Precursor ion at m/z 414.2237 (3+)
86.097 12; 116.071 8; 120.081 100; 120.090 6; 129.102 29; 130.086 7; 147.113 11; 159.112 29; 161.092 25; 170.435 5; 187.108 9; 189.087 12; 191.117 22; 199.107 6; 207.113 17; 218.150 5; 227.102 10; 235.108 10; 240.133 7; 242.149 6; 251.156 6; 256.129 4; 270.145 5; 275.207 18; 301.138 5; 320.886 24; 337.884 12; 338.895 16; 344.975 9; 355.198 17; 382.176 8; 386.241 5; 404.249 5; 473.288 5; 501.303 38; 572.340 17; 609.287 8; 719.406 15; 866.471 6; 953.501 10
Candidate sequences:
  TSVSFFAPEKK (prob. 99%)
PTMs: none | Formula: C58H89N13O17 | Mass error: -0.5 ppm | Share of listed intensity explained: 74% | Bond coverage: 9 of 10 | Protein: Eukaryotic translation initiation factor 3 subunit B (PRT1, A0A1L9UT52) | Organism: Aspergillus brasiliensis | Precursor neutral mass: 1239.649 Da
Matched peaks: 120.081 Imm-F; 129.102 y1-H2O; 130.086 y1-NH3; 147.113 y1; 159.112 SV-CO internal; 161.092 a2; 187.108 SV internal; 189.087 b2; 199.107 PE-CO internal; 207.113 SF-CO internal; 227.102 PE internal; 235.108 SF internal; 242.149 y4-H2O++; 251.156 y4++; 270.145 b3-H2O; 275.207 y2; 355.198 PEK internal; 382.176 SFF internal; 386.241 y3-H2O; 404.249 y3; 501.303 y4; 572.340 y5; 719.406 y6; 866.471 y7; 953.501 y8

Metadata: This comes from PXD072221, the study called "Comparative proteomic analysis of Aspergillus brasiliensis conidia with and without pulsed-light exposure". The analysed material came from Aspergillus brasiliensis CBS 101740. Recorded for this sample: strain: CBS 101740; material: conidia; treatment: untreated control; dose: 0 J/cm2. The enzyme used for digestion was trypsin. The measurements were made on Q Exactive HF.